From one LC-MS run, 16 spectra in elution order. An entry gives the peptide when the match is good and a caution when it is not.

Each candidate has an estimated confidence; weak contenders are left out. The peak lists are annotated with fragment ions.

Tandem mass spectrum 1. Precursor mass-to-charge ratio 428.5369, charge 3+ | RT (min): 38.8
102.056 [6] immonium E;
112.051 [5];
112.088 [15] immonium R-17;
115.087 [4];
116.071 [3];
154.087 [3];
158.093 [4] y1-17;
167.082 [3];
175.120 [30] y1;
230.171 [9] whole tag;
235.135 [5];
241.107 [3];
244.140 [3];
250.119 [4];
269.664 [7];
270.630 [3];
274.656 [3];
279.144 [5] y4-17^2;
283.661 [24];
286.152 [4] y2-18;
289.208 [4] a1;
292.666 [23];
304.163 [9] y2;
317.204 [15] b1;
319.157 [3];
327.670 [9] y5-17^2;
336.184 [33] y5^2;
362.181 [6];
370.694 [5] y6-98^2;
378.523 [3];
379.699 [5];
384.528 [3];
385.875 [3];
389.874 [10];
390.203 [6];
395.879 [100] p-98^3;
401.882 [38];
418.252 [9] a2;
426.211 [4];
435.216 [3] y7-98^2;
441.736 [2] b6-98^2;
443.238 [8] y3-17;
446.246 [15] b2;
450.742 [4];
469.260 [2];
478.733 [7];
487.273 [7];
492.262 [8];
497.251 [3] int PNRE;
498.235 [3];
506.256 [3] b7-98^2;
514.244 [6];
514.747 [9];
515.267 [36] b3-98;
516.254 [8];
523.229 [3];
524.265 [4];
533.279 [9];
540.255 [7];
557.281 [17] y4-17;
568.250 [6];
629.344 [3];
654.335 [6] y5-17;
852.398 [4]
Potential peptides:
1. [TMT6plex]-SES[Phospho]PNRER - 99%
Mods: a TMT 6/10/11-plex tag on the N-terminus and phosphorylation on S3
Elemental formula: C45[13C]4H84N16[15N]O21P
Precursor error: +1.5 ppm

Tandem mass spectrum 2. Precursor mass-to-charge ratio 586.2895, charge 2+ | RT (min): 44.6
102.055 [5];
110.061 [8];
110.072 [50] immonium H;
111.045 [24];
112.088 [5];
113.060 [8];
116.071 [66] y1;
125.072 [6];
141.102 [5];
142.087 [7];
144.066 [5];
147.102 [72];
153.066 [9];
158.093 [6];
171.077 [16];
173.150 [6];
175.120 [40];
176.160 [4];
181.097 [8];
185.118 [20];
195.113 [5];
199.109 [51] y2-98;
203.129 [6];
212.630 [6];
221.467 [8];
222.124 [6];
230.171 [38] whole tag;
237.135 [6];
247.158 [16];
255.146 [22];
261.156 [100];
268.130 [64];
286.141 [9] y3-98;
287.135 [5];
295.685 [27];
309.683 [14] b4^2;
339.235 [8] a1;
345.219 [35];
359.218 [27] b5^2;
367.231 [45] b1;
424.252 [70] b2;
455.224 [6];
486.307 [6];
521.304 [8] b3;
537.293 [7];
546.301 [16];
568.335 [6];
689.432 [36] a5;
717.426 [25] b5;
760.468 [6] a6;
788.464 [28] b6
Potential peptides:
1. [TMT6plex]-HGPPVAST[Phospho]P - 95%
2. [TMT6plex]-HGPPVAS[Phospho]TP - 5%
Mods: a TMT 6/10/11-plex tag on the N-terminus and phosphorylation on T8
Elemental formula: C46[13C]4H80N12[15N]O17P
Precursor error: +0.6 ppm

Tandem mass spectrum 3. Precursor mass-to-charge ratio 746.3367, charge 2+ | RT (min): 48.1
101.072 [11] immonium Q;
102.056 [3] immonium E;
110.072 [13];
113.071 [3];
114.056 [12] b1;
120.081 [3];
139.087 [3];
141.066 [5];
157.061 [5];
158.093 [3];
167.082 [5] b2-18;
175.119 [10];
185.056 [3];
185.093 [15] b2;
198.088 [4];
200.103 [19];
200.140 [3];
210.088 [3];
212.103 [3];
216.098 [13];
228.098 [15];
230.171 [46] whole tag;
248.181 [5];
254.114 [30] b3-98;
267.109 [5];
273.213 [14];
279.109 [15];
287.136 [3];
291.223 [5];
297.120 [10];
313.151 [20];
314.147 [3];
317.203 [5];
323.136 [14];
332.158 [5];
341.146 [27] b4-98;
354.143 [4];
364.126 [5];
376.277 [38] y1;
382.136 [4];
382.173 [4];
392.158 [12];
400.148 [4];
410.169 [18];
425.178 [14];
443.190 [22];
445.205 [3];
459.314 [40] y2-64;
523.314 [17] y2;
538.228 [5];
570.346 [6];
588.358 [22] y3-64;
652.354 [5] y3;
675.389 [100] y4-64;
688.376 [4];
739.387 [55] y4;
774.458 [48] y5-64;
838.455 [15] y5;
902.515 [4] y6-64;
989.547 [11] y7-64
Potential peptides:
1. [Acetyl]-AAS[Phospho]SSQVSEM[Oxidation]K[TMT6plex] - 60%
2. [Acetyl]-AASS[Phospho]SQVSEM[Oxidation]K[TMT6plex] - 25%
3. [Acetyl]-AASSS[Phospho]QVSEM[Oxidation]K[TMT6plex] - 15%

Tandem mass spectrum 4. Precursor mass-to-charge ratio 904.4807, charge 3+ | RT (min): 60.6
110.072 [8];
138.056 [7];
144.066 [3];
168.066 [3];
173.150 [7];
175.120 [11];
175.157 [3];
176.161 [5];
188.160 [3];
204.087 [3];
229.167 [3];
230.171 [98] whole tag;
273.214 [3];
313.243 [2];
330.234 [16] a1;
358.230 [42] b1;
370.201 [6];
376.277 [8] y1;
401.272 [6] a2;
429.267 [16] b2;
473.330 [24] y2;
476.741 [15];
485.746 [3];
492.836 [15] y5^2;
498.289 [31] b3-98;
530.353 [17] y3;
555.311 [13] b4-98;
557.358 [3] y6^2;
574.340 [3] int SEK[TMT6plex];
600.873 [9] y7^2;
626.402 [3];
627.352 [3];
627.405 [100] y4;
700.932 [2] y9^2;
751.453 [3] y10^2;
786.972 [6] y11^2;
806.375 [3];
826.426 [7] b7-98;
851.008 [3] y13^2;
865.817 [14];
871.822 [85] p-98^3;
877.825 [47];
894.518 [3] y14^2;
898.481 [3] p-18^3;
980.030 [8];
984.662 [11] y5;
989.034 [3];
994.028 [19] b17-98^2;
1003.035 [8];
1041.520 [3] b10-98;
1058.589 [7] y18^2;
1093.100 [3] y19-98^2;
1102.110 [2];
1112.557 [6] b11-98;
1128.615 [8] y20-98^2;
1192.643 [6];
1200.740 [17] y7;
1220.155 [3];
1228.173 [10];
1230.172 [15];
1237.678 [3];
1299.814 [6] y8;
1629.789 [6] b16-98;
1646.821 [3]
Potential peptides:
1. [TMT6plex]-QAS[Phospho]GPSSSGAATTVSEK[TMT6plex]PGPK[TMT6plex] - 98%
Mods: a TMT 6/10/11-plex tag on the N-terminus, phosphorylation on S3, a TMT 6/10/11-plex tag on K17 and a TMT 6/10/11-plex tag on K21
Elemental formula: C104[13C]12H195N27[15N]3O41P
Precursor error: +2.0 ppm

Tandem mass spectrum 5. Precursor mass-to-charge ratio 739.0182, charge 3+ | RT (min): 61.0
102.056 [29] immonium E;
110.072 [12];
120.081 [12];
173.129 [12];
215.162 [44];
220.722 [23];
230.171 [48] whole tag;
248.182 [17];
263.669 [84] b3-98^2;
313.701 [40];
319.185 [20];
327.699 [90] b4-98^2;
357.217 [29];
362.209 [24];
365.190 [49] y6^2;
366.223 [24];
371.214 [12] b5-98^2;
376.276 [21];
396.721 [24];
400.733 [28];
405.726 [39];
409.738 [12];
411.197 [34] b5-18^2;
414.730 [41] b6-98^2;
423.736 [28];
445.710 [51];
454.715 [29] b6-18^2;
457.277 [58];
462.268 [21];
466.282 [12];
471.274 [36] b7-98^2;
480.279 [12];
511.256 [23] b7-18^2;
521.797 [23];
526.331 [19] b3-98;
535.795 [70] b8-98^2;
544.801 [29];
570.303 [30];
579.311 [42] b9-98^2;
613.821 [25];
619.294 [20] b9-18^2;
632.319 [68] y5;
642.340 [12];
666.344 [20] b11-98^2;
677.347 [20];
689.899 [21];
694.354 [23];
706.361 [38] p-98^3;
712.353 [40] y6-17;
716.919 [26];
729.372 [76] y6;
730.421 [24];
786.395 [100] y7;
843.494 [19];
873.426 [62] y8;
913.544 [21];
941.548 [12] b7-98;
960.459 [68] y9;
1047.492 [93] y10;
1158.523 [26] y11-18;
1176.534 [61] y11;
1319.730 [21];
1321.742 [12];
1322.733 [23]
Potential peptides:
1. [TMT6plex]-RAS[Phospho]QSSLESSSGPPC[Carbamidomethyl]IRS - 98%
Mods: a TMT 6/10/11-plex tag on the N-terminus, phosphorylation on S3 and carbamidomethylation on C15
Elemental formula: C83[13C]4H149N27[15N]O35PS
Precursor error: +1.1 ppm

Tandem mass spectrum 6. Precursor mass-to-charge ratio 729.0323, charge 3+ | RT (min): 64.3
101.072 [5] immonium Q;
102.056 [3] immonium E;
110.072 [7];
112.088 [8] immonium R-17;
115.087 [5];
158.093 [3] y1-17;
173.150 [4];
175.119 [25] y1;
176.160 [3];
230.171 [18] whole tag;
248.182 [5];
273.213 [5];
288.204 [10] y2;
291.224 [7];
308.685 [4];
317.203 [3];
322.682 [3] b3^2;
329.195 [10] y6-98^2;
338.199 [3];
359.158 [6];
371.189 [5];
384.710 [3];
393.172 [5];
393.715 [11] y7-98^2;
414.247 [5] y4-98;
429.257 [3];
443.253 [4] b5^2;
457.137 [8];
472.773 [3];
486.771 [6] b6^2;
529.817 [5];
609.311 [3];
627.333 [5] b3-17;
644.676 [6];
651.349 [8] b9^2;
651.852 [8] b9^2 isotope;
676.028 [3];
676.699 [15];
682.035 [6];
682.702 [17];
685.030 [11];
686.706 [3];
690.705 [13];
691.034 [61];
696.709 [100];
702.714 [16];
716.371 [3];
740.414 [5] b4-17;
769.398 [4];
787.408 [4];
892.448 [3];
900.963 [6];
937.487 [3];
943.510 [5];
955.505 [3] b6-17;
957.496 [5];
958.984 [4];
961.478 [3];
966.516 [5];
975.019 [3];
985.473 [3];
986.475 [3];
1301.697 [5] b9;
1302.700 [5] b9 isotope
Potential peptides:
1. [TMT6plex]-EREIQSITDESRGS[Phospho]IR - 75%
2. [TMT6plex]-EREIQSITDES[Phospho]RGSIR - 20%

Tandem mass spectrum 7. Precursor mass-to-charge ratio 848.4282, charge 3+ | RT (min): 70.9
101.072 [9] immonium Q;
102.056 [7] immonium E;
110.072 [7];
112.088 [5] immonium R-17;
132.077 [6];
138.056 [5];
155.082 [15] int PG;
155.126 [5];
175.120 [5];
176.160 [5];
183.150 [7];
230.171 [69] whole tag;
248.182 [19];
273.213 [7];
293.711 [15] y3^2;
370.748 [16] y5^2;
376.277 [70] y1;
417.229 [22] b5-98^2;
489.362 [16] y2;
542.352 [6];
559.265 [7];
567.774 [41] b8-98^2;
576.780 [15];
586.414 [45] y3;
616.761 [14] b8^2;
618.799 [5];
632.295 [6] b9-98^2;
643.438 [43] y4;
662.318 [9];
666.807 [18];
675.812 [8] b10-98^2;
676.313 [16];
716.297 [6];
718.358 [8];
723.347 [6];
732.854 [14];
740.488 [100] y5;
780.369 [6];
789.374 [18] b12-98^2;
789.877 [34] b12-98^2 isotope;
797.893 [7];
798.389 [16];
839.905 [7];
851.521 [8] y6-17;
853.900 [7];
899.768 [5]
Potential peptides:
1. [TMT6plex]-YRSQS[Phospho]GEDESLNQPGPIK[TMT6plex] - 80%
2. [TMT6plex]-YRS[Phospho]QSGEDESLNQPGPIK[TMT6plex] - 20%

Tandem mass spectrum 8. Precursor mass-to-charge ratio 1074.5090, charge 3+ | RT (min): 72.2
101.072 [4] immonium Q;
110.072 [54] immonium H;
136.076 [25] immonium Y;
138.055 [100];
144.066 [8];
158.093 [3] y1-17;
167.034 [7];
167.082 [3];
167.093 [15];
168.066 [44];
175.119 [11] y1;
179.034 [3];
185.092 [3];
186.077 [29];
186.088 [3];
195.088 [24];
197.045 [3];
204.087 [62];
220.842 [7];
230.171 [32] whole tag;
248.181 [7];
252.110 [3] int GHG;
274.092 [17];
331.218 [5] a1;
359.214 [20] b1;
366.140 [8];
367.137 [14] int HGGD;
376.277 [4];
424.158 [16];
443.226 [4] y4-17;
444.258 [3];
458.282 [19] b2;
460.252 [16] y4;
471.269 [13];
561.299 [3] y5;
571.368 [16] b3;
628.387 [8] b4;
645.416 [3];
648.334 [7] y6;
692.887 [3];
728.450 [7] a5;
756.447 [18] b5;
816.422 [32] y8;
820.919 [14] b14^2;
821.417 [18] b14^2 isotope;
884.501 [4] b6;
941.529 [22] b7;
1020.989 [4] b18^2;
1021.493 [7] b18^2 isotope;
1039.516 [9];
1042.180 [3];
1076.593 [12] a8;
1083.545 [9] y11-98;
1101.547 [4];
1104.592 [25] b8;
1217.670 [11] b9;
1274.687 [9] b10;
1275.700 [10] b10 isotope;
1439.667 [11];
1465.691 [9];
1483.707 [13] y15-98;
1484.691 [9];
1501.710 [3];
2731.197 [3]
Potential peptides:
1. [TMT6plex]-EVLGQQGYIGHGGDPSSEPTS[Phospho]PASTPSTR - 45%
2. [TMT6plex]-EVLGQQGYIGHGGDPSS[Phospho]EPTSPASTPSTR - 20%
3. [TMT6plex]-EVLGQQGYIGHGGDPSSEPT[Phospho]SPASTPSTR - 15%
4. [TMT6plex]-EVLGQQGYIGHGGDPS[Phospho]SEPTSPASTPSTR - 10%

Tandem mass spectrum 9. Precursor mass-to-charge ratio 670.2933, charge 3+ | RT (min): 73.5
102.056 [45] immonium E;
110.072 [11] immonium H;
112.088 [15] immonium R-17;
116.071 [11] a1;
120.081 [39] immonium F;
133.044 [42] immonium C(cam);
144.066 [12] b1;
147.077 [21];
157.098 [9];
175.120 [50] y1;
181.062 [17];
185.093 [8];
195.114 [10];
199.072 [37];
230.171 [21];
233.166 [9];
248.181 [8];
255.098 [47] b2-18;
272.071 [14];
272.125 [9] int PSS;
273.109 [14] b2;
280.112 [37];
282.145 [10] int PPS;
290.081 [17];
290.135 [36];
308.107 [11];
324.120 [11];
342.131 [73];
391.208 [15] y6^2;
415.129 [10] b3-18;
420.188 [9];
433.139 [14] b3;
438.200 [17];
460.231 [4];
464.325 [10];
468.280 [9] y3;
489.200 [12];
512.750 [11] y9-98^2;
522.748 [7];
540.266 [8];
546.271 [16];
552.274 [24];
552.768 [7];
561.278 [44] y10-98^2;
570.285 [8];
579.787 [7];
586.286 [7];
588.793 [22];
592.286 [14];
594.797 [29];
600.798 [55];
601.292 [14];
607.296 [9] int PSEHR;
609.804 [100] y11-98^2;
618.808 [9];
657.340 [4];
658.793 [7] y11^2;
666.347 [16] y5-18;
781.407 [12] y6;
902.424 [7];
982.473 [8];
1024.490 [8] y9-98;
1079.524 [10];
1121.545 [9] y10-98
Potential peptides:
1. [Acetyl]-TEC[Carbamidomethyl]FLPPSSS[Phospho]PSEHRR - 55%
2. [Acetyl]-TEC[Carbamidomethyl]FLPPS[Phospho]SSPSEHRR - 25%
3. [Acetyl]-TEC[Carbamidomethyl]FLPPSS[Phospho]SPSEHRR - 20%

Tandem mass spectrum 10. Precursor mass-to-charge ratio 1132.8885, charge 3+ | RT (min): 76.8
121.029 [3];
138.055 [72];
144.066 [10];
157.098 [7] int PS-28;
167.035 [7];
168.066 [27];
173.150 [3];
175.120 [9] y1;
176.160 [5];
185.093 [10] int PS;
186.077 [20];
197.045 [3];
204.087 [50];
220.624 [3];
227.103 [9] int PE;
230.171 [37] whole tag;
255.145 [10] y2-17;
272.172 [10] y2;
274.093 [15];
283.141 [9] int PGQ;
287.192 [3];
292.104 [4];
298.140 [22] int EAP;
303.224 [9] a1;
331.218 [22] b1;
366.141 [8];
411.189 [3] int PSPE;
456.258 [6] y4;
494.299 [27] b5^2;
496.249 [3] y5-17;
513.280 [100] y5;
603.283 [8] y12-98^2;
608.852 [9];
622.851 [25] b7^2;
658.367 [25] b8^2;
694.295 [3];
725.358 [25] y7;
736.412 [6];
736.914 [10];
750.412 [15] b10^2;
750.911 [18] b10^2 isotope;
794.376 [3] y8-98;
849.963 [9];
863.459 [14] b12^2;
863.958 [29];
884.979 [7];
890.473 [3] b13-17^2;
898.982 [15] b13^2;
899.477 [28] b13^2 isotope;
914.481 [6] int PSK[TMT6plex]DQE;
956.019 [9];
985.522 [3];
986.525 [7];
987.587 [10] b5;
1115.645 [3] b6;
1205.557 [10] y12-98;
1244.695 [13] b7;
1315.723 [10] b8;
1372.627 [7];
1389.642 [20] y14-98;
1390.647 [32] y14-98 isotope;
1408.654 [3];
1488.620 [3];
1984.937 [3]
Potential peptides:
1. [TMT6plex]-TPSK[TMT6plex]DQEAPSPEALPSPGQES[Phospho]PDGPSPR - 99%
Mods: a TMT 6/10/11-plex tag on the N-terminus, a TMT 6/10/11-plex tag on K4 and phosphorylation on S21
Elemental formula: C136[13C]8H229N36[15N]2O54P
Precursor error: +4.4 ppm

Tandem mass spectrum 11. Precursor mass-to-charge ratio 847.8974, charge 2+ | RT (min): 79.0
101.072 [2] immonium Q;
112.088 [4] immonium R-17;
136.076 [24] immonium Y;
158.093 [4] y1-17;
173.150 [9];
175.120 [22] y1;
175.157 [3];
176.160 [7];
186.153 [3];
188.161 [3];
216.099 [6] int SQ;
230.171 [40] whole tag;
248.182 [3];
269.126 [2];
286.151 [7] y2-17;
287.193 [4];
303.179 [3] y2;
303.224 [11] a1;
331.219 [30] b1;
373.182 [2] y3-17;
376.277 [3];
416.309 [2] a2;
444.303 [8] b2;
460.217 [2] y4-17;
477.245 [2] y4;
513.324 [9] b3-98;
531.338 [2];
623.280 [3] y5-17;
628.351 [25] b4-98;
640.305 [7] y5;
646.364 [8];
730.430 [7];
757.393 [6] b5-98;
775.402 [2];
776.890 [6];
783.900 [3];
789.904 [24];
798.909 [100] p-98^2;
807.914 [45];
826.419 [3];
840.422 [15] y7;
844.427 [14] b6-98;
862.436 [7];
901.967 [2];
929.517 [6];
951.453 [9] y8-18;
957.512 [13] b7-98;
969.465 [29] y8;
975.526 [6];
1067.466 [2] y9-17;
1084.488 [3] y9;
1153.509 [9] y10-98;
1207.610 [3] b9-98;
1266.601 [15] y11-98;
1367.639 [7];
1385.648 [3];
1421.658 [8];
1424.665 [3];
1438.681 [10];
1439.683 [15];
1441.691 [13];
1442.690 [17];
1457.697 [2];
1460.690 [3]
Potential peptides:
1. [TMT6plex]-TLS[Phospho]DESIYSSQR - 98%
Mods: a TMT 6/10/11-plex tag on the N-terminus and phosphorylation on S3
Elemental formula: C65[13C]4H113N17[15N]O29P
Precursor error: +2.3 ppm

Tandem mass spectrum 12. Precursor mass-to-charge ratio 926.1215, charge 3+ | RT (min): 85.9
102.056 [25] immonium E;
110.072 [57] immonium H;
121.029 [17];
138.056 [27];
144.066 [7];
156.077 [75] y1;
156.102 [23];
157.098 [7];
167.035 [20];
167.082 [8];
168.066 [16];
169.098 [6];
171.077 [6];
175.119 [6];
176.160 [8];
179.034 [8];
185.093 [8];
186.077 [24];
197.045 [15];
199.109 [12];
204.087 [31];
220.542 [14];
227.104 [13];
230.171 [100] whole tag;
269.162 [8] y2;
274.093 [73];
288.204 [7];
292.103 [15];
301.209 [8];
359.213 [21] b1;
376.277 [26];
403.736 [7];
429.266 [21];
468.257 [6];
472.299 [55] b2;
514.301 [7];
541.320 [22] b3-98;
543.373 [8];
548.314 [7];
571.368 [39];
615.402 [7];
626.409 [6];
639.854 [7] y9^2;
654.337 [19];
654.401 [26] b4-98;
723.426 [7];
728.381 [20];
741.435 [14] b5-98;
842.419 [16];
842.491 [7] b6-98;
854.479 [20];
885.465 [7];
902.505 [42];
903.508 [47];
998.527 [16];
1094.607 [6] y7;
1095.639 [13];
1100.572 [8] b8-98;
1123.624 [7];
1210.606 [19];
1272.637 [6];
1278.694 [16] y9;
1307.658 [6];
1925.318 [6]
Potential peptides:
1. [TMT6plex]-ELS[Phospho]LSTEEGNEPSPEK[TMT6plex]NQLH - 70%
2. [TMT6plex]-ELSLS[Phospho]TEEGNEPSPEK[TMT6plex]NQLH - 25%
3. [TMT6plex]-ELSLST[Phospho]EEGNEPSPEK[TMT6plex]NQLH - 5%

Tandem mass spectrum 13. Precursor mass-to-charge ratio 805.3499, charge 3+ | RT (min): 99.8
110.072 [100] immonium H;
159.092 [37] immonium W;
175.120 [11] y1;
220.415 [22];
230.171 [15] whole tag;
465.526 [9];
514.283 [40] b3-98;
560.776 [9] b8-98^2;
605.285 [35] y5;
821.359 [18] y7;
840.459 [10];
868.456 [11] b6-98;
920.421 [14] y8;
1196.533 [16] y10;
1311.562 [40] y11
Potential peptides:
1. [TMT6plex]-TNS[Phospho]PAWHDEFVTDVC[Carbamidomethyl]NGR - 75%
2. [TMT6plex]-T[Phospho]NSPAWHDEFVTDVC[Carbamidomethyl]NGR - 15%

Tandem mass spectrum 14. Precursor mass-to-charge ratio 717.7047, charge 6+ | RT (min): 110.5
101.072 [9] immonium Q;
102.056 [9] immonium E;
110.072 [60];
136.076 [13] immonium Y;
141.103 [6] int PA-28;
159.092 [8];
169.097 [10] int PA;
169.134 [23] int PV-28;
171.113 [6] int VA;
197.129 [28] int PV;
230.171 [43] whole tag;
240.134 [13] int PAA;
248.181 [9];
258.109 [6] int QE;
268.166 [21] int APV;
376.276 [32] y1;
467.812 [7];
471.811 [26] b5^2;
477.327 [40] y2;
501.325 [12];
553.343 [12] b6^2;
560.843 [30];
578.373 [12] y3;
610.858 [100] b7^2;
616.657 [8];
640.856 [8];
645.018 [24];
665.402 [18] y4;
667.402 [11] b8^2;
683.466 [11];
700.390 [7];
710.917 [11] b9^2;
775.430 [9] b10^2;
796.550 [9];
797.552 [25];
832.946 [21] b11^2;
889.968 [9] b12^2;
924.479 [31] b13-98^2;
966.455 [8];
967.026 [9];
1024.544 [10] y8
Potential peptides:
1. [TMT6plex]-K[TMT6plex]AGNLYDISEDNS[Phospho]LQELDQPAAPVAVSSNASTTK[TMT6plex] - 85%
2. something unlisted - 15%
Mods: a TMT 6/10/11-plex tag on the N-terminus, a TMT 6/10/11-plex tag on K1, phosphorylation on S13 and a TMT 6/10/11-plex tag on K34
Elemental formula: C173[13C]12H302N44[15N]3O67P
Precursor error: +2.9 ppm

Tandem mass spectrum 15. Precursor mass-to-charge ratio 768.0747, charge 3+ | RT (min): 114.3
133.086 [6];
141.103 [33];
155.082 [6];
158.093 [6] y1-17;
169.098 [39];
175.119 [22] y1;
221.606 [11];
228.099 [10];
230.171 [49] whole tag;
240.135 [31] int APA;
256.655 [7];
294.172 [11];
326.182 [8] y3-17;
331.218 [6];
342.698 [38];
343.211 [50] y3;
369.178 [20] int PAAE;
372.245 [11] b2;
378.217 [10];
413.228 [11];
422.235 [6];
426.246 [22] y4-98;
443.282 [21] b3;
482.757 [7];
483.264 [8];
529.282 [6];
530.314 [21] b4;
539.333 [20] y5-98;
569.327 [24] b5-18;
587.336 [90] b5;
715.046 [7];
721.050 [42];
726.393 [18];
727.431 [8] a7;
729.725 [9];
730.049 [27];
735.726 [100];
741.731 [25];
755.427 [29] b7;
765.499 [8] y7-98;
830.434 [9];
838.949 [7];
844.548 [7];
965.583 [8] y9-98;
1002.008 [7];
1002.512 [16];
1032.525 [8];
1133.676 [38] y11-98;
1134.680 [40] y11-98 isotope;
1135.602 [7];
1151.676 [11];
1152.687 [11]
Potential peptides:
1. [TMT6plex]-AAASGPASASAPAAEILLT[Phospho]PAR - 99%
Mods: a TMT 6/10/11-plex tag on the N-terminus and phosphorylation on T19
Elemental formula: C94[13C]4H166N26[15N]O34P
Precursor error: +3.9 ppm

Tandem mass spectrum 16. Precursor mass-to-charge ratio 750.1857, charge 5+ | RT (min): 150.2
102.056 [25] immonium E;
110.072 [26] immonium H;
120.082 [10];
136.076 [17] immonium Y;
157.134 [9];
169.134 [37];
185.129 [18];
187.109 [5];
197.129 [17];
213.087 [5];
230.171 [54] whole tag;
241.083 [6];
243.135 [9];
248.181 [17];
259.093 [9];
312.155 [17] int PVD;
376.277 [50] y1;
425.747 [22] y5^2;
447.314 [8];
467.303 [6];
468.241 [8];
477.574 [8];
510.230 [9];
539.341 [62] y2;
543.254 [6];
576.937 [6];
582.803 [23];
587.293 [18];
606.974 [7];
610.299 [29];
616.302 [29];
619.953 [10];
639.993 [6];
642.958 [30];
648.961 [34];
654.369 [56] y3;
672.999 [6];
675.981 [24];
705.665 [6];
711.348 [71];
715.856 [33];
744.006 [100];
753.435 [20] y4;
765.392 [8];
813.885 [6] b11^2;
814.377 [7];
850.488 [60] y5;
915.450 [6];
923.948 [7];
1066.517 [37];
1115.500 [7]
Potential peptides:
1. [TMT6plex]-VTQREHS[Phospho]NEHVTESVADLLALEEPVDYK[TMT6plex] - 35%
2. [TMT6plex]-VT[Phospho]QREHSNEHVTESVADLLALEEPVDYK[TMT6plex] - 15%
3. something unlisted - 50%

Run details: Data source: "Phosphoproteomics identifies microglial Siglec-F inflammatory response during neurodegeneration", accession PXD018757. The sample derives from Mus musculus. Sample conditions: method: TMT labelled, phosphopeptide enrichment, LC-MS/MS. Enzyme used for proteolysis: trypsin. For these spectra the fragmentation method was HCD.